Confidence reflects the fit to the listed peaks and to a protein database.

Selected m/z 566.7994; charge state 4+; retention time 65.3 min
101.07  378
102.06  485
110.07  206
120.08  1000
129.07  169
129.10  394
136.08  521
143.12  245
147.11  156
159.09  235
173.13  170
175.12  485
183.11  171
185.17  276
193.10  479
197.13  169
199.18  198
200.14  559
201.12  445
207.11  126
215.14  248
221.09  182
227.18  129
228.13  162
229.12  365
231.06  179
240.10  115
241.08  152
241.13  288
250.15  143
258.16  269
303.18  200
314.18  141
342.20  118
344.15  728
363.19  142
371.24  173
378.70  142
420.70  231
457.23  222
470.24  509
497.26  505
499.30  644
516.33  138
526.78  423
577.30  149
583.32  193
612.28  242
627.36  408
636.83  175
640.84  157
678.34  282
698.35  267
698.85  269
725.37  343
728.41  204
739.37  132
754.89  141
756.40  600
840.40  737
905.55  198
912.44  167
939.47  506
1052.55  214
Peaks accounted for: y1 = 175.12, y2 = 303.18, y3 = 497.26, y4 = 612.28, y5 = 725.37, y5^2+ = 363.19, y6 = 840.40, y6^2+ = 420.70, y7 = 939.47, y7^2+ = 470.24, y8 = 1052.55, y8^2+ = 526.78, y9^2+ = 583.32, y10^2+ = 640.84, y11^2+ = 698.35, y12^2+ = 754.89, b2 = 258.16, b3 = 371.24, b4 = 499.30, b4^2+ = 250.15, b5 = 627.36, b5^2+ = 314.18, b6 = 756.40, b6^2+ = 378.70, b2-NH3 = 241.13, b6-NH3 = 739.37, a6 = 728.41, LL-CO internal = 199.18, LD-CO internal = 201.12, LL internal = 227.18, LD internal = 229.12, DD internal = 231.06, DLL internal = 342.20, LDD internal = 344.15, LDDL internal = 457.23, immonium Q = 101.07, immonium E = 102.06, immonium H = 110.07, y11^2+ 13C = 698.85
ID: TRLQQELDDLLVDLDH(cam)QR
Estimated confidence: fairly confident
Other contenders: none close
Elemental formula: C95H158N30O34; Precursor error: +5.7 ppm; Precursor neutral mass: 2263.168 Da; Order not shown by the fragments: T1-R2

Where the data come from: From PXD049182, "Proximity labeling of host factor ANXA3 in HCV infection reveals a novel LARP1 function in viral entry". SILAC-labeled Huh7.5 cells, biotin labeling, streptavidin pull-down of mixed light/heavy lysates, SDS-PAGE and in-gel trypsin digestion; nanoAcquity C18 60 min gradient, Q Exactive DDA top15 HCD. Sample details: organism: Homo sapiens; hepatitis C virus; strain: Huh7.5; material: cell lysate streptavidin pull-down; extract: biotinylated proteins, streptavidin enrichment, in-gel trypsin digest. The digest was prepared with trypsin. MS2 spectra: HCD, acquired on Q Exactive.